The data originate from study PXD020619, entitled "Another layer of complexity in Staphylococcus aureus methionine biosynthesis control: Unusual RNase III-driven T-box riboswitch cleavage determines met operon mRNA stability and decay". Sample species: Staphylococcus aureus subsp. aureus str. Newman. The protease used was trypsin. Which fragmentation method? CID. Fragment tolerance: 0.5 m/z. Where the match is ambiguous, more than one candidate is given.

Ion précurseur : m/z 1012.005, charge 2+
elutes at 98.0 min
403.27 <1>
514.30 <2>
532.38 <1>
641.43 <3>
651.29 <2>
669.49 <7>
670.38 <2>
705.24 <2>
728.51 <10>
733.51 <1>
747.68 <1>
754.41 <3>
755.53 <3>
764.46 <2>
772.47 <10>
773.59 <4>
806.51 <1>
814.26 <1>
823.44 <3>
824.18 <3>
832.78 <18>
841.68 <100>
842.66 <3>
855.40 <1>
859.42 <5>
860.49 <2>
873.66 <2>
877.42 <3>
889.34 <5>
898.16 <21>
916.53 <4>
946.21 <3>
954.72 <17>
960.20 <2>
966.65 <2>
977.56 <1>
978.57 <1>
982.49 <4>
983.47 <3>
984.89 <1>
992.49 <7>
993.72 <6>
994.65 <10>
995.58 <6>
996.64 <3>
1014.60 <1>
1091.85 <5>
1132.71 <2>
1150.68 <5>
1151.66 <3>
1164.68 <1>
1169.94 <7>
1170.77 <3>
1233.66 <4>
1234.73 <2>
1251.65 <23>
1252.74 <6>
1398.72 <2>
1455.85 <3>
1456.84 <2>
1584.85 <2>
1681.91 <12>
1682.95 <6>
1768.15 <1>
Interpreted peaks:
- 403.27: y3 +FTK(+8)
- 859.42: y8
- 916.53: y9 +G
- 1150.68: y11 +HP
- 1398.72: y13 +FT
- 1455.85: y14 +G
- 728.51: y14++
- 1681.91: y16 +PE
- 841.68: y16++
- 898.16: y17++ +L
- 954.72: y18++ +L
- 873.66: b8
- 1164.68: b11 +HPG
- 755.53: y7-NH3
- 1132.71: y11-H2O
- 832.78: y16-H2O++
- 992.49: b9-H2O
- 982.49: a9
- 772.47: y7 or b7
- 1251.65: y12 or b12
- 860.49: y8 isotope
- 1151.66: y11 isotope
- 1456.84: y14 isotope
- 1682.95: y16 isotope
First choice: DLLPEGFTHPGSPNGTFTK(+8)
Assignment confidence: very strong
Lower-ranked matches: none
PTMs: a heavy SILAC label on K19
Elemental formula: C85[13C]6H135N21[15N]2O29
Calculated monoisotopic mass: 2021.9938 Da
Backbone bonds with an ion: 9 of 18
From protein: Isoleucine--tRNA ligase (ileS, A6QG93)
Species: Staphylococcus aureus
Stretches of unproven order: P4-E5, F7-T8, H9-P10, S12-T16, F17-K19